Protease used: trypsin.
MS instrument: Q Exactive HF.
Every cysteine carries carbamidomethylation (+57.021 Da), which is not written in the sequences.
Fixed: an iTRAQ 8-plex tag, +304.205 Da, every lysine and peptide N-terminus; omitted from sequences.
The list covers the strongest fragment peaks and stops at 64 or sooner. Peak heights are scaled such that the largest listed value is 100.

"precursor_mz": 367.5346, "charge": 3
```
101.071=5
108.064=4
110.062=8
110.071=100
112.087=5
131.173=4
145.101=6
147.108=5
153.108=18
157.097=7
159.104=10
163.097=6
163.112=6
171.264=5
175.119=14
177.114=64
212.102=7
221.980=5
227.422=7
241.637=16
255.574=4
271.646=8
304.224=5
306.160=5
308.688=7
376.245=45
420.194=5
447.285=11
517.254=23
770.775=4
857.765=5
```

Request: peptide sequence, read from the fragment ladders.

Precursor m/z 367.5346, charge 3+, neutral mass 1099.582 Da.

y ladder, read from the C-terminal end, beginning with water plus a proton (19.018):
y1 175.119: +156.101 = R
y2 306.160: +131.041 = M
y3 420.194: +114.034 = N
y4 517.254: +97.060 = P
Delta (MH+ - last y): 583.34 = a stretch that the mass alone does not identify

b-ion ladder, read starting at the N-terminus, from a single proton (1.007):
b1 376.245: +375.238 = A with the terminal +304.21
b2 447.285: +71.040 = A

Across the two ladders, b 447.285 to the complement of y 517.254: 137.06 = H

This spectrum was matched to AAHPNMR, which has a computed mass of 1099.586 Da.

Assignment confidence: almost certain
Fragment matches:
immonium H: 110.071
immonium R-NH3: 112.087
y1: 175.119
PN internal: 212.102
y2: 306.160
b1: 376.245
y3: 420.194
b2: 447.285
y4: 517.254